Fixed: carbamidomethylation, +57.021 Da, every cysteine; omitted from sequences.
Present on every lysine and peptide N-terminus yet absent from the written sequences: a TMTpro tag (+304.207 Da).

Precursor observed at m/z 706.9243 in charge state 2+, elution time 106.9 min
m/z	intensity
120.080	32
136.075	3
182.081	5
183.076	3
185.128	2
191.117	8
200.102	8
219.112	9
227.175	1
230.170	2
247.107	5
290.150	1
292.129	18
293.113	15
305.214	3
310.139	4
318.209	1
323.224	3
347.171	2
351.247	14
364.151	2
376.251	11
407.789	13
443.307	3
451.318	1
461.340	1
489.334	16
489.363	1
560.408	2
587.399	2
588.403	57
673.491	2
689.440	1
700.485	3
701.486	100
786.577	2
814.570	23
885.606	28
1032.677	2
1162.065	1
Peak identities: 120.080 [imm. F] | 136.075 [imm. Y] | 182.081 [y1] | 185.128 [int(IA)] | 191.117 [int(AF-CO)] | 200.102 [int(AQ)] | 219.112 [int(AF)] | 227.175 [int(LI)] | 290.150 [int(AFA)] | 292.129 [y2-H2O] | 293.113 [y2-NH3] | 305.214 [cleaved tag] | 310.139 [y2] | 347.171 [int(FAQ)] | 364.151 [y3-NH3] | 376.251 [b1] | 461.340 [a2] | 489.334 [b2] | 560.408 [a3] | 588.403 [b3] | 673.491 [a4] | 701.486 [b4] | 786.577 [a5] | 814.570 [b5] | 885.606 [b6] | 1032.677 [b7]
Rank 1: ALVLIAFAQY, probability 99%
Modifications: only the fixed ones; Calculated monoisotopic mass: 1411.8400 Da; Mass error: -4.2 ppm; Explained intensity: 87%; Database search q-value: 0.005; Observed mass: 1411.834 Da; Cleavage: one end was not made by the enzyme

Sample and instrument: Sample from Homo sapiens. Digestion: trypsin. Mass spectrometer Orbitrap Exploris 480, fragmentation HCD.